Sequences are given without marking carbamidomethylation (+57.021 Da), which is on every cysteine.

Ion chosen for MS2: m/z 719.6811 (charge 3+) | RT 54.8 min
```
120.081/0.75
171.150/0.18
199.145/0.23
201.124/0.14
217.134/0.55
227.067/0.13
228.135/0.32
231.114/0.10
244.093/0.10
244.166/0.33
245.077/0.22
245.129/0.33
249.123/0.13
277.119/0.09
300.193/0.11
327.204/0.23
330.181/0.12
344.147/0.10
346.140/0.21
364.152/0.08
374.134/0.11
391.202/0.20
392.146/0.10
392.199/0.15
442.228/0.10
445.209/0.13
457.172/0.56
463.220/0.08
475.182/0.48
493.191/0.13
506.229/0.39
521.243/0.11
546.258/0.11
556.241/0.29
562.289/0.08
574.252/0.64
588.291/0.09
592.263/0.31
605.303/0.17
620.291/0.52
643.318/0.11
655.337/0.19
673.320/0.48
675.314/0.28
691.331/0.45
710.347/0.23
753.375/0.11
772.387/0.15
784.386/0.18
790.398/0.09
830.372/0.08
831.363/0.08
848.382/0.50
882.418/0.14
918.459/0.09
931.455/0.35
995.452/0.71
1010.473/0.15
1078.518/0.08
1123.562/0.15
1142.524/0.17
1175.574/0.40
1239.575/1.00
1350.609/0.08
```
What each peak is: y2 +PK at 244.166; y3 +M[Oxidation] at 391.202; y4 +D at 506.229; y5 +V at 605.303; y7 +EN at 848.382; y8 +F at 995.452; y9 +F at 1142.524; y10 +P at 1239.575; y10(2+) at 620.291; b2 +ED at 245.077; b3 +F at 392.146; b4 +T at 493.191; b5 +V at 592.263; b6 +V at 691.331; b7 +V at 790.398; b8 +Q at 918.459; y3-CH4SO at 327.204; y4-CH4SO at 442.228; y7-CH4SO at 784.386; y7-H2O at 830.372; y7-NH3 at 831.363; y8-CH4SO at 931.455; y9-CH4SO at 1078.518; y10-CH4SO at 1175.574; y10-CH4SO(2+) at 588.291; y11-NH3 at 1350.609; y11-H2O(2+) at 675.314; b2-H2O at 227.067; b3-H2O at 374.134; b4-H2O at 475.182; b5-H2O at 574.252; b6-H2O at 673.320; b7-H2O at 772.387; a3 at 364.152; int. VV-CO at 171.150; int. VV at 199.145; int. TV at 201.124; int. PF-CO at 217.134; int. VQ at 228.135; int. FT-H2O at 231.114; int. EN at 244.093; int. PF at 245.129; int. FT at 249.123; int. FE at 277.119; int. TVV at 300.193; int. PFF at 392.199; int. DFTV at 463.220; int. PFFE at 521.243; immonium F at 120.081
Sequence: EDFTVVVQPFFENVDM[Oxidation]PK - firm, 99%
Calculated mass: 2156.0136 Da
Mass error: +3.6 ppm
Cleavages seen: 14 of 17
Protein: Phospholipase B1, membrane-associated (PLB1, Q6P1J6)
Protein positions: 621-638
Protein's organism: Homo sapiens

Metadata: Species of origin: Homo sapiens. Digestion protease: trypsin. The technique used to fragment the peptides was HCD.